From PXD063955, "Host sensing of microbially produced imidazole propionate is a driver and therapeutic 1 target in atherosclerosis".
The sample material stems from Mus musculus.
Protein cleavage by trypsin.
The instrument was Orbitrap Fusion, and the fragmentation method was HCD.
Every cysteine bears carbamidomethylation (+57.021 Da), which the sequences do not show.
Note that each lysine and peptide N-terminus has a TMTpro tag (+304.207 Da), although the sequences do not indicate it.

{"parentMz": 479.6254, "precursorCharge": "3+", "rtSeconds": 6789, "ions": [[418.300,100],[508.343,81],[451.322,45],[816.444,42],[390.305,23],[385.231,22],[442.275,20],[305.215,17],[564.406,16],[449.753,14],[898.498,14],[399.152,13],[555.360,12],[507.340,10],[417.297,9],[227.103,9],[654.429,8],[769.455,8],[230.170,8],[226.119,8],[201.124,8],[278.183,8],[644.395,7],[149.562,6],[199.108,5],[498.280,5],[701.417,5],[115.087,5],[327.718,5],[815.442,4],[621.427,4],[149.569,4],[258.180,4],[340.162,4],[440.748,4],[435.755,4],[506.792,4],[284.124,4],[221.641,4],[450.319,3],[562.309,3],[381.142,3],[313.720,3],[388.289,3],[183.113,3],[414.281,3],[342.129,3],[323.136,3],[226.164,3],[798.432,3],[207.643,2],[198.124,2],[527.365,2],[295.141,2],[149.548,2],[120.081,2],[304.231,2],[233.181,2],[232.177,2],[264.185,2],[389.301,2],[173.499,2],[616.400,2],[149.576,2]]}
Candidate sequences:
1. LPEGDLGK, secure
Monoisotopic mass: 1435.8532 Da
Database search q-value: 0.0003
Protein match: Eukaryotic translation initiation factor 5A-1 (Eif5a, P63242)
Location: 114-121
Stretches of unproven order: P2-E3
Annotation: 199.108 = int PE-CO; 226.164 = y1++; 227.103 = int PE; 284.124 = int PEG; 305.215 = tag ion; 390.305 = a1+; 399.152 = int PEGD; 418.300 = b1+; 451.322 = y1+; 508.343 = y2+; 616.400 = a3+; 621.427 = y3+; 644.395 = b3+; 701.417 = b4+; 798.432 = b5-H2O+; 816.444 = b5+